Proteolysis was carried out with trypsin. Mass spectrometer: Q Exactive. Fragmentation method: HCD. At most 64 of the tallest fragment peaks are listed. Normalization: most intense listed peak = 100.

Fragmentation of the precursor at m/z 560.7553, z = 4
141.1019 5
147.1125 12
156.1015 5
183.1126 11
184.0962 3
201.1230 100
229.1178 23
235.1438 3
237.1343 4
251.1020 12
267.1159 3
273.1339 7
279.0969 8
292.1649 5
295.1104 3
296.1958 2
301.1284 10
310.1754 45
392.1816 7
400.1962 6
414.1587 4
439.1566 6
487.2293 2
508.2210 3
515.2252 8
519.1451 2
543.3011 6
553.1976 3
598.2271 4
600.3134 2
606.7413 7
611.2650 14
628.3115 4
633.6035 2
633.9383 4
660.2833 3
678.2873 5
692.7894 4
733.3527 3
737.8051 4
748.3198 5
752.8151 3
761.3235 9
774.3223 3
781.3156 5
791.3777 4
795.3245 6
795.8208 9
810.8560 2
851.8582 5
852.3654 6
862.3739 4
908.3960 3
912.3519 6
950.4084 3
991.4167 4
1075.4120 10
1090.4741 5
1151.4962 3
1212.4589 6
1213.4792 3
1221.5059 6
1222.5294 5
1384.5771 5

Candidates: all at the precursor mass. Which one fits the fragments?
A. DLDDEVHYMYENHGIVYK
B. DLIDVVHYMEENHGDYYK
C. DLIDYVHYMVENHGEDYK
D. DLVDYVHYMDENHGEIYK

C = DLIDYVHYMVENHGEDYK.

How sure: confident, 99%
Fragment assignments:
- 201.1230: a2
- 310.1754: y2
- 229.1178: b2
- 611.2650: y5
- 251.1020: internal DY-CO
- 147.1125: y1
- 301.1284: internal HY
- 761.3235: y12++
- 279.0969: internal DY
- 515.2252: internal DYVH
- 392.1816: internal IDY
- 273.1339: internal HY-CO
- 400.1962: internal YVH
- 1221.5059: y10
- 439.1566: internal HGED
- 1384.5771: y11
- 748.3198: y6
- 292.1649: y2-H2O
- 1090.4741: y9
- 237.1343: internal VH
- 692.7894: y11++
- 991.4167: y8
- 862.3739: y7
- 633.9383: y15+++ isotope
- 752.8151: y12-NH3++
- 295.1104: internal YM
- 267.1159: internal YM-CO
- 908.3960: b15++
- 633.6035: y15+++
- 810.8560: y13++